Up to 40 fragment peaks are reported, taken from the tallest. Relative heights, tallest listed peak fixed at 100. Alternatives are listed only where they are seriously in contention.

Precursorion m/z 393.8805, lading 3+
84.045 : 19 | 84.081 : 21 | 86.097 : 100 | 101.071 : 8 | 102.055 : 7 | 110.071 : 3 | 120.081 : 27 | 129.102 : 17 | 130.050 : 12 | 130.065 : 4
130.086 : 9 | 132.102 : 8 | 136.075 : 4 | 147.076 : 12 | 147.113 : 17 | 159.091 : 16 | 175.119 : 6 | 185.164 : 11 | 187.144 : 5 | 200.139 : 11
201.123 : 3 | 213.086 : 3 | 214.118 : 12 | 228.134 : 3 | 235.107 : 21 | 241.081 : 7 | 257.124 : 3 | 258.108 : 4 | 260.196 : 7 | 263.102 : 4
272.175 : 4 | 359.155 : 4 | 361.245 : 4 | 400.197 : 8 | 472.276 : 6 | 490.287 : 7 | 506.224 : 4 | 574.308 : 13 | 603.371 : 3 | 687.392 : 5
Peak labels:
147.11,y1
260.20,y2
361.25,y3
490.29,y4
603.37,y5
359.16,b3
506.22,b4
129.10,y1-H2O
130.09,y1-NH3
472.28,y4-H2O
235.11,int. DF-CO
263.10,int. DF
84.05,immonium E-H2O
84.08,immonium K-NH3
86.10,immonium L/I
102.06,immonium E
120.08,immonium F
Best match: DKDFAIETIK
Estimated probability: 99%
Also possible: none in contention
Mods: none
Elemental formula: C53H86N12O18
Theoretical neutral mass: 1178.6183 Da
Error: +1.2 ppm
Matched intensity: 62%
Bond coverage: 7 of 9
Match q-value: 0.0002
Source protein: inorganic diphosphatase (ppa1b, Q568N9)
Precursor neutral mass: 1178.620 Da

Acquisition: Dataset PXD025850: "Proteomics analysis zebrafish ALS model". Derived from Danio rerio. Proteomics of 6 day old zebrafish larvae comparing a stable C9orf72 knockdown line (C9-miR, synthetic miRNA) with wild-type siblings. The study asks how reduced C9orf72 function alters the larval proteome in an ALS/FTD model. Sample details: material: whole larvae; time: 6 days post fertilization. Digestion of the proteins employed trypsin. The mass spectrometer was Q Exactive.